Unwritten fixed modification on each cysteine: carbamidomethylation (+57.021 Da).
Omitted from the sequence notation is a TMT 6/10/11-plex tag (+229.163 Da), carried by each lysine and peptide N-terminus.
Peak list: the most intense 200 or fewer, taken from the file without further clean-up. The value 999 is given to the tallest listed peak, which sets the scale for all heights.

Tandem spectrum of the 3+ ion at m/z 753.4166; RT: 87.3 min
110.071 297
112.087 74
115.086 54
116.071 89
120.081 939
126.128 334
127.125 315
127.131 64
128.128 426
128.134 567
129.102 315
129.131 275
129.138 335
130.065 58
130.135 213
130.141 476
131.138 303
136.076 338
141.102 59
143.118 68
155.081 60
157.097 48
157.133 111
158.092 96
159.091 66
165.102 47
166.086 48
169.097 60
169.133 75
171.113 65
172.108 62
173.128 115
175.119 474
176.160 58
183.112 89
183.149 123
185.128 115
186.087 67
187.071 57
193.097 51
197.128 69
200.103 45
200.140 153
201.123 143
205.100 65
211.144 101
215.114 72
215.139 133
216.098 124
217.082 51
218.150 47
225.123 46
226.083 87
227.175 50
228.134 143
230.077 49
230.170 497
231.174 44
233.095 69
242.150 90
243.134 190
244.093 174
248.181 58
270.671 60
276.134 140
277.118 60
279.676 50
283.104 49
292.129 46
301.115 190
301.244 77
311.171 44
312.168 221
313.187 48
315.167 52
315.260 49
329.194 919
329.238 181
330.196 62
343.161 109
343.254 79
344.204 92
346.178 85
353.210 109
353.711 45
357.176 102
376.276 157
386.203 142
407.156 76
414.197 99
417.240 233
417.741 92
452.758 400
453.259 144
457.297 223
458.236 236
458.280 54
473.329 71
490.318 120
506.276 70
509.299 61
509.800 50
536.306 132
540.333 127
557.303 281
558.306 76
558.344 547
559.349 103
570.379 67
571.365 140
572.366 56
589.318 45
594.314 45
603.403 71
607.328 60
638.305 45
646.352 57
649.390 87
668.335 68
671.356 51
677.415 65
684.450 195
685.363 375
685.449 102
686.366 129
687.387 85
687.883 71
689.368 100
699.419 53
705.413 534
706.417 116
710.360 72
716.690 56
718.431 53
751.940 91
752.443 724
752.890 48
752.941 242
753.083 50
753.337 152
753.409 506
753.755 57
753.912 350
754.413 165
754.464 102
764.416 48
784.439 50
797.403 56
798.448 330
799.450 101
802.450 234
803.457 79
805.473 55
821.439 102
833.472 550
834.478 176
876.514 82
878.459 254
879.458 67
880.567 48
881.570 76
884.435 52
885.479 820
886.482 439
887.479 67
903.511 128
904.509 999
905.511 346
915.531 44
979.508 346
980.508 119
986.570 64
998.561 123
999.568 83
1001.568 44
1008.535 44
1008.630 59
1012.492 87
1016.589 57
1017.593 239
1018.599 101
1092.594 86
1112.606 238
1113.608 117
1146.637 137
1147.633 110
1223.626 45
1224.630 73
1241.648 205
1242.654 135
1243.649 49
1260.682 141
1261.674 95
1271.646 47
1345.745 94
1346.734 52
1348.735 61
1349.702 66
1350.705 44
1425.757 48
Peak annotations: y1 +R at 175.119, y3 +PG at 329.194, y3(2+) at 165.102, y4 +E at 458.236, y5 +V at 557.303, y6 +Q at 685.363, y7 +L at 798.448, y8 +S at 885.479, y9 +I at 998.561, y10 +N at 1112.606, y11 +E at 1241.648, y13 +AL at 1425.757, b1 +V at 329.238, b2 +Q at 457.297, b3 +T at 558.344, b4 +F at 705.413, b5 +Q at 833.472, b6 +A at 904.509, b7 +L at 1017.593, b8 +E at 1146.637, b9 +N at 1260.682, y1-NH3 at 158.092, y2-NH3 at 215.114, y3-NH3 at 312.168, y6-NH3 at 668.335, y11-NH3 at 1224.630, b3-H2O at 540.333, a1 at 301.244, a4 at 677.415, a5 at 805.473, a6 at 876.514, precursor(3+) at 753.409, PG internal at 155.081, AL-CO internal at 157.133, QA-CO internal at 172.108, IS-CO internal at 173.128, IS-H2O internal at 183.112, AL internal at 185.128, QA internal at 200.103, NI-CO internal at 200.140, IS internal at 201.123, LE-CO internal at 215.139, EN-CO internal at 216.098, LE-H2O internal at 225.123, EN-H2O internal at 226.083, NI internal at 228.134, LQ internal at 242.150, LE internal at 243.134, EN internal at 244.093, FQ internal at 276.134, QAL internal at 313.187, NIS internal at 315.167, LEN internal at 357.176, imm. R-NH3 at 112.087, imm. F at 120.081, tag ion at 230.170, reporter ion at 126.128, reporter ion at 127.125, reporter ion at 127.131, reporter ion at 128.128, reporter ion at 128.134, reporter ion at 129.131, reporter ion at 129.138, reporter ion at 130.135, reporter ion at 130.141, reporter ion at 131.138, tag ion iso1 at 231.174, y3 iso1 at 330.196, y5 iso1 at 558.306, b3 iso1 at 559.349, y6 iso1 at 686.366, b4 iso1 at 706.417, precursor(3+) iso1 at 753.755, y7 iso1 at 799.450, b5 iso1 at 834.478, y8 iso1 at 886.482, y8 iso2 at 887.479, b6 iso1 at 905.511, y9 iso1 at 999.568, b7 iso1 at 1018.599, y10 iso1 at 1113.608, b8 iso1 at 1147.633, y11 iso1 at 1242.654, y11 iso2 at 1243.649, b9 iso1 at 1261.674
Possible peptides:
1. VQTFQALENISLQVEPGR, probability 0.99
Chemical formula: C97[13C]4H165N26[15N]O31
Monoisotopic mass: 2257.2269 Da
Explained intensity: 62%
Bonds covered: 16 of 17
Observed mass: 2257.228 Da
Residues the ladder does not order: P16-G17

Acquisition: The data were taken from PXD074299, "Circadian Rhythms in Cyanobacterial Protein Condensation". This sample is of Synechococcus elongatus PCC 7942 = FACHB-805 origin. Conditions of this sample: strain: PCC 7942; time: dawn; extract: soluble supernatant fraction. Digestion was done with trypsin. The fragmentation method was HCD, and the measurements were made on Orbitrap Fusion Lumos.